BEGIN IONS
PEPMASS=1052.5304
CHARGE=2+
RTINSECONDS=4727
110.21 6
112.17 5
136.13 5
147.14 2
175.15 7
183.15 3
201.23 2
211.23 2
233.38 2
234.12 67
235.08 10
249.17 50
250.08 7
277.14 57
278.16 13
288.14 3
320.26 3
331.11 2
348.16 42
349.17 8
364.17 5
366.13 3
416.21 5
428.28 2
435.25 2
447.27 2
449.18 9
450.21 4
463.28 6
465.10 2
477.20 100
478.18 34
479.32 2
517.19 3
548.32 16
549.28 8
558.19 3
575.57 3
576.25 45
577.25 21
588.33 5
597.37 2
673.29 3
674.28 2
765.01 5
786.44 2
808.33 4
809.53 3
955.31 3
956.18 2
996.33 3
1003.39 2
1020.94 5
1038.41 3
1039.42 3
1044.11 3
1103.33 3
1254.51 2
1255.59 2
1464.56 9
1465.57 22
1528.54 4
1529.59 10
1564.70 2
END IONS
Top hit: [+26.0157]-IHAEVPLSEM[+15.9949]FGYATQLR
How sure: 0.90
Monoisotopic mass: 2103.0459 Da
Neutral mass: 2103.046 Da
Order not shown by the fragments: I1-H2, S8-F11, G12-Y13
Identified fragments:
a1: 112.17
Imm-Y: 136.13
y1: 175.15
a2: 249.17
b2: 277.14
y2: 288.14
a3: 320.26
b3-NH3: 331.11
b3: 348.16
y3: 416.21
a4: 449.18
b4: 477.20
b4 isotope: 478.18
y4: 517.19
a5: 548.32
b5-H2O: 558.19
b5: 576.25
b5 isotope: 577.25
y5: 588.33
b6: 673.29
y13++: 765.01
b7: 786.44
y7: 808.33

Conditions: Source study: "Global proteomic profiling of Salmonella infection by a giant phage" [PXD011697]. Sample: Salmonella phage SPN3US. Experimental condition: material: cells; medium: M9CA medium with glucose. Proteolytic enzyme: trypsin. Measured on Orbitrap Fusion Lumos. Fragment tolerance: 0.5 m/z.